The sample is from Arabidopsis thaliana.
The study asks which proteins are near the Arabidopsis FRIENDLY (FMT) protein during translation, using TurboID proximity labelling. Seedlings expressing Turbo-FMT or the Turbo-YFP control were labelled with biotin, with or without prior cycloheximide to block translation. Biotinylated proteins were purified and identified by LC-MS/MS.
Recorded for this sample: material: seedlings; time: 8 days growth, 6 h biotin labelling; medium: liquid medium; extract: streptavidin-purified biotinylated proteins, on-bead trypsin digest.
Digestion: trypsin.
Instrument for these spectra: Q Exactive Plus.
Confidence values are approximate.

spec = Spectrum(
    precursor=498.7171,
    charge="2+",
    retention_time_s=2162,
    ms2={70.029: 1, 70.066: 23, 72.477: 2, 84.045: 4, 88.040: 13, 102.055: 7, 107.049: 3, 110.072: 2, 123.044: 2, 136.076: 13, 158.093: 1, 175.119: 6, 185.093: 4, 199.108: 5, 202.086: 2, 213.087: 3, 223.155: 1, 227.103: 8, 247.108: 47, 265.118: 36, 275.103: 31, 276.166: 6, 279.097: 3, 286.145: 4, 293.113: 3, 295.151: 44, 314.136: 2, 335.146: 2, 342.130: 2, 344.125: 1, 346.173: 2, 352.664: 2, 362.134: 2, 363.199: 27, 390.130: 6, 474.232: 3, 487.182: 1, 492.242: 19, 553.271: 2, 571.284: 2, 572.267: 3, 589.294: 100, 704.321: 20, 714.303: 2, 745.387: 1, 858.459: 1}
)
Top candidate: EYDPESTR
Certainty: 99%
Alternatives: none close
Modified residues: none
Elemental formula: C41H61N11O18
Mass error: +0.0 ppm
Matched intensity: 85%
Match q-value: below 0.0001
Order taken from the database: E1-Y2
Peak identities: 70.066 Imm-P, 84.045 Imm-E-H2O, 88.040 Imm-D, 102.055 a1, 136.076 Imm-Y, 158.093 y1-NH3, 175.119 y1, 185.093 internal-DP-CO, 199.108 internal-PE-CO, 213.087 internal-DP, 227.103 internal-PE, 265.118 a2, 275.103 b2-H2O, 276.166 y2, 279.097 internal-YD, 286.145 y5-H2O^2+, 293.113 b2, 295.151 y5^2+, 314.136 internal-PES, 342.130 internal-DPE, 346.173 y3-NH3, 352.664 y6^2+, 363.199 y3, 390.130 b3-H2O, 474.232 y4-H2O, 487.182 b4-H2O, 492.242 y4, 571.284 y5-H2O, 572.267 y5-NH3, 589.294 y5, 704.321 y6